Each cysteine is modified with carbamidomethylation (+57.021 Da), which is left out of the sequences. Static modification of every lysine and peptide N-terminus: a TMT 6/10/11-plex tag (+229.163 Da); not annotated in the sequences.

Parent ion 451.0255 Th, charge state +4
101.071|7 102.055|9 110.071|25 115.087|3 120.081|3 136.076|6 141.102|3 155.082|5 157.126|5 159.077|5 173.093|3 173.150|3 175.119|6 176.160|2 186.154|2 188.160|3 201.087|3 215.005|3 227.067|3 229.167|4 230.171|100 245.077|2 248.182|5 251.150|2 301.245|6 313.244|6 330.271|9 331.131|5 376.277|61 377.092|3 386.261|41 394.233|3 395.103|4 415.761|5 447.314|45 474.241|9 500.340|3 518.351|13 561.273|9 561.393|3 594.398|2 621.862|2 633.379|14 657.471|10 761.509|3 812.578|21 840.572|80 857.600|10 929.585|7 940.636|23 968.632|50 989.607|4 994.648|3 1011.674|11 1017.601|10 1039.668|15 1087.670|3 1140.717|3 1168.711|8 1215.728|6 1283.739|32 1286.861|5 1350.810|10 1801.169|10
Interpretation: VGPKQAEDAAK
Confidence: high
Modified residues: only the fixed ones | Precursor error: +0.8 ppm | Explained intensity: 72% | Backbone bonds with an ion: 8 of 10 | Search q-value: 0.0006 | Source protein: SUMO-activating enzyme subunit 2 (UBA2, Q9UBT2) | Neutral mass: 1800.073 Da | Order taken from the database: V1-G2, P3-K4
Marked peaks: 101.071 [imm. Q], 102.055 [imm. E], 155.082 [int GP], 173.093 [int AE-CO], 201.087 [int AE], 227.067 [int ED-H2O], 230.171 [intact tag], 245.077 [int ED], 301.245 [a1], 376.277 [y1], 386.261 [b2], 447.314 [y2], 500.340 [y3-H2O], 518.351 [y3], 633.379 [y4], 812.578 [a4], 840.572 [b4], 940.636 [a5], 968.632 [b5], 1011.674 [a6], 1039.668 [b6], 1140.717 [a7], 1168.711 [b7], 1283.739 [b8]

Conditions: Sample origin: Homo sapiens. Recorded for this sample: strain: iPSC line with NKX2-1 GFP and SFTPC tdTomato reporters; material: iPSC-derived alveolar epithelial type 2 cells; genotype: doxycycline-inducible KRAS G12D in AAVS1; extract: whole proteome; tmt mix: doxycycline vs vehicle. The proteins were cleaved with trypsin. Acquired on Q Exactive HF-X. Multiply charged fragments may be listed at their singly charged m/z, since the data were charge-deconvoluted.